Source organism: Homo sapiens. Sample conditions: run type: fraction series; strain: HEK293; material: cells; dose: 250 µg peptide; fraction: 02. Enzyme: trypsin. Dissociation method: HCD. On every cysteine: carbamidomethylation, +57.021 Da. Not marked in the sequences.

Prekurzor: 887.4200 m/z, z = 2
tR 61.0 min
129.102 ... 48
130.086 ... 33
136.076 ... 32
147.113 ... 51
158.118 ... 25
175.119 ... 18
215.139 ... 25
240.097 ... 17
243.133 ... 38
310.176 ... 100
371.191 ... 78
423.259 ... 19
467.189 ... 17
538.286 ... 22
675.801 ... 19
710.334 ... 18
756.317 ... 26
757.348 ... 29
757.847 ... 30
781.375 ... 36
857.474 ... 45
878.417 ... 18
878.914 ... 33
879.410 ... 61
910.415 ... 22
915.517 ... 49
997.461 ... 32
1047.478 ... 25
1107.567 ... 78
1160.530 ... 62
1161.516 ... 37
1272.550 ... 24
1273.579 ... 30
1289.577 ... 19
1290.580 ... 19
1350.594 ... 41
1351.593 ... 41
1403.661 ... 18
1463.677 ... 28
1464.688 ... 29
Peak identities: 129.102 y(1)-18, 130.086 y(1)-17, 136.076 Y immonium, 147.113 y(1), 215.139 a(2), 243.133 b(2), 310.176 y(2), 371.191 b(3), 423.259 y(3), 538.286 y(4), 675.801 b(11)^2, 757.348 y(12)-17^2, 757.847 y(12)-17^2 M+1, 781.375 y(6), 878.417 parent-17^2, 878.914 parent-17^2 M+1, 879.410 parent-17^2 M+2, 910.415 y(7), 1047.478 y(8), 1161.516 y(9), 1272.550 y(10)-17, 1289.577 y(10), 1290.580 y(10) M+1, 1350.594 b(11), 1351.593 b(11) M+1, 1463.677 b(12), 1464.688 b(12) M+1
Match: IEQLQNHENEDIYK with an M+1 precursor
Conf.: 0.90
Lower-ranked matches: none in contention
Calculated mass: 1771.8377 Da
Backbone bonds with an ion: 11 of 13
Protein match: Importin subunit alpha-3 (KPNA4, O00629)
Residues: 462-475
Measured neutral mass: 1772.825 Da (M+1 peak)
Stretches of unproven order: I1-E2, N9-E10